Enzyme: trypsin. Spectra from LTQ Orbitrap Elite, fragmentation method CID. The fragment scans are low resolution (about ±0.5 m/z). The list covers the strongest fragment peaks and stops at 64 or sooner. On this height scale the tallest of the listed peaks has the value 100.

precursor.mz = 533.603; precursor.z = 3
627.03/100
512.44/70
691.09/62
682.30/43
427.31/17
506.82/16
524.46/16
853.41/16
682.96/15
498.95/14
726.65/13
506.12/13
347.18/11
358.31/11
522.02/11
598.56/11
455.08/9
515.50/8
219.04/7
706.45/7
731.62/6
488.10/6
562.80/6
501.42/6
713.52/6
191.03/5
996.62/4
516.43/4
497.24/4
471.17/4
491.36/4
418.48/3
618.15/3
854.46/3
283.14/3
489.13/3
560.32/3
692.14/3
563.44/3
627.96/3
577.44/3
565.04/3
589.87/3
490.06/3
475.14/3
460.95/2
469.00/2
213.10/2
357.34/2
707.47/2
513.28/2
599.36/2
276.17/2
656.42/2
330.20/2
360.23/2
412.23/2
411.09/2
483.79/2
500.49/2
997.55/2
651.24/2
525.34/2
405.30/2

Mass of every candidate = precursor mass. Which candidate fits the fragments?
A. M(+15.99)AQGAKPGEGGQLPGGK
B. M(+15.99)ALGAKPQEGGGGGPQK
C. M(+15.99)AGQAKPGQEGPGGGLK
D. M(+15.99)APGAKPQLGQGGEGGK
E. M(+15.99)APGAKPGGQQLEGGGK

A, namely M(+15.99)AQGAKPGEGGQLPGGK. Compare the matched b and y ions: 18 for A, 5 for B, 10 for C, 4 for D and 4 for E.

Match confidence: almost certain
Fragment ions: y(4) at 358.31; y(7) at 656.42; y(8) at 713.52; y(8)++ at 357.34; y(11) at 996.62; y(11)++ at 498.95; y(12)++ at 562.80; y(13)++ at 598.56; y(14)++ at 627.03; y(15)++ at 691.09; y(16)++ at 726.65; b(2) at 219.04; b(3) at 347.18; b(5) at 475.14; b(12)++ at 565.04; y(15)-H2O+++ at 455.08; b(3)-NH3 at 330.20; b(7)-H2O or y(15)-H2O++ at 682.30; y(11) M+1 at 997.55